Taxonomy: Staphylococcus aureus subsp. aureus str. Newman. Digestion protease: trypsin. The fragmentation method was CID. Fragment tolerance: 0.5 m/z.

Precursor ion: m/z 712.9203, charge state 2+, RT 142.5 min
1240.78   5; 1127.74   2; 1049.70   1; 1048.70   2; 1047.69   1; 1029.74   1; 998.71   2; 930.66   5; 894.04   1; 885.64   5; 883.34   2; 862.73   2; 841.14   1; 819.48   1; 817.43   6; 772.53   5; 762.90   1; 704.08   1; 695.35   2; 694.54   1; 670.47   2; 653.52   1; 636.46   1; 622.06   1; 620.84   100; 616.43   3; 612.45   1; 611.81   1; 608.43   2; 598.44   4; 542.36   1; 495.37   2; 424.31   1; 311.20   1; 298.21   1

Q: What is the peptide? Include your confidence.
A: AIPNVLFQMLLR(+10)
Match confidence: confident
Could also be: none found

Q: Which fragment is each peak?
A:
620.84 y10^2
817.43 y6
930.66 y7
608.43 b6
1127.74 b10
670.47 y5
542.36 y4

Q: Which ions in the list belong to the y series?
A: y4, y5, y6, y7 and y10.